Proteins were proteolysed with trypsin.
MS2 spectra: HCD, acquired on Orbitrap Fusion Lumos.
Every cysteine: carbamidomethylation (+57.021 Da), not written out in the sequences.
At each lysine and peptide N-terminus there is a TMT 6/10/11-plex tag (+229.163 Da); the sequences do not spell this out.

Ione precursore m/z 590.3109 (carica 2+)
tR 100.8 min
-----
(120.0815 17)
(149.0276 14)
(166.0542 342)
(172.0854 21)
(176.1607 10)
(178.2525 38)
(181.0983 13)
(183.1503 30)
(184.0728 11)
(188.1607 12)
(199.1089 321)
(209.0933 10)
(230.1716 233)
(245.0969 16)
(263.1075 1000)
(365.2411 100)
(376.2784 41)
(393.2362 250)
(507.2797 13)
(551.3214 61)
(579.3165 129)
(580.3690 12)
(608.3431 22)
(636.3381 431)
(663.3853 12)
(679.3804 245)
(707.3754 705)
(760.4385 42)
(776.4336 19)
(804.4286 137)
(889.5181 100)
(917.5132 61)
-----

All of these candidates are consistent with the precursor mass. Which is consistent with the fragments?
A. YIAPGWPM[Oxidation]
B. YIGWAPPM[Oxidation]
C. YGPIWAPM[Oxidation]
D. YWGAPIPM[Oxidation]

YWGAPIPM[Oxidation], choice D. Matching the b and y ions to the spectrum gives 4 for A, 4 for B, 4 for C and 8 for D.

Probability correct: 99%
Ion assignments:
166.0542 y1
199.1089 y2-CH4SO
230.1716 intact tag
245.0969 y2-H2O
263.1075 y2
365.2411 a1
393.2362 b1
551.3214 a2
579.3165 b2
608.3431 a3
636.3381 b3
679.3804 a4
707.3754 b4
776.4336 a5
804.4286 b5
889.5181 a6
917.5132 b6